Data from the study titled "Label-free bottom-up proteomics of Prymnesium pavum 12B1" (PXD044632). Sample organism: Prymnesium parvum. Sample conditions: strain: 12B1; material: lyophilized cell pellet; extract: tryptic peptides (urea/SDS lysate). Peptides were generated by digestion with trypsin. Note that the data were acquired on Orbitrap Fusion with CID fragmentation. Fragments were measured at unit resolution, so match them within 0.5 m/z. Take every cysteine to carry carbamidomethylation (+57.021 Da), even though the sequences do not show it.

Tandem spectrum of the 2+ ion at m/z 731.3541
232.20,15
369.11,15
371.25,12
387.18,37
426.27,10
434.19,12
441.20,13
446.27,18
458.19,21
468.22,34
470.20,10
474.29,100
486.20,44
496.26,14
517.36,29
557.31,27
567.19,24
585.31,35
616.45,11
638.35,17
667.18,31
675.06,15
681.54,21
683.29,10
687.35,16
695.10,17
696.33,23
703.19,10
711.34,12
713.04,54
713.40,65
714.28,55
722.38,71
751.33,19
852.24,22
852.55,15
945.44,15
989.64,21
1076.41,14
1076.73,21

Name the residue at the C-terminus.
R = arginine.

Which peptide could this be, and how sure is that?
SVAQSHTYAASSPR
Estimated probability: 0.99
Alternatives: n/a

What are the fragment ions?
- 446.27: y4
- 517.36: y5
- 751.33: y7
- 852.24: y8
- 989.64: y9
- 1076.73: y10
- 638.35: y12^2
- 711.34: b7
- 945.44: b9
- 369.11: b4-NH3
- 722.38: prec-H2O^2